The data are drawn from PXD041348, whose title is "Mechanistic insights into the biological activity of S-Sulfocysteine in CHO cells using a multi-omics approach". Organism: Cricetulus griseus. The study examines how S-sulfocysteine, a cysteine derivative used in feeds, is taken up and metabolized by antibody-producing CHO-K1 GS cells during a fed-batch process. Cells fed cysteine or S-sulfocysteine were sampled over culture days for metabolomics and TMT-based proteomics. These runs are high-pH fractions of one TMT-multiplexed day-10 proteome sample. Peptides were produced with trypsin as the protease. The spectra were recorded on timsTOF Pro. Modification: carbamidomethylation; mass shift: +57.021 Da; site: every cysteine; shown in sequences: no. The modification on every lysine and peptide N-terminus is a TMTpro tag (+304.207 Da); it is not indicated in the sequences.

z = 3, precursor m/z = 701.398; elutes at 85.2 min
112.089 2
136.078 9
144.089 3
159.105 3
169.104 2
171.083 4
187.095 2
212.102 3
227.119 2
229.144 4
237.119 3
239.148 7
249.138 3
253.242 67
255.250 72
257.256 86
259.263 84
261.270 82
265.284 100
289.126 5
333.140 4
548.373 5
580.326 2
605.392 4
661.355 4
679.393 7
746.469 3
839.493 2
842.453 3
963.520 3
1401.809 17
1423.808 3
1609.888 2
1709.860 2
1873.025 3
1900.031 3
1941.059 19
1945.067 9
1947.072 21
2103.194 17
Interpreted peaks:
548.373  y2
746.469  y4
1423.808  y9
1609.888  y11
580.326  b3
679.393  b4
842.453  b5
136.078  Y immonium
Putative peptide: STSVYPNFRPTPK
Conf.: 0.90
Close rivals: n/a
Modifications: only the fixed ones
Theoretical neutral mass: 2101.1817 Da
Share of listed intensity explained: 5%
Bonds covered: 6 of 12
Neutral mass: 2101.172 Da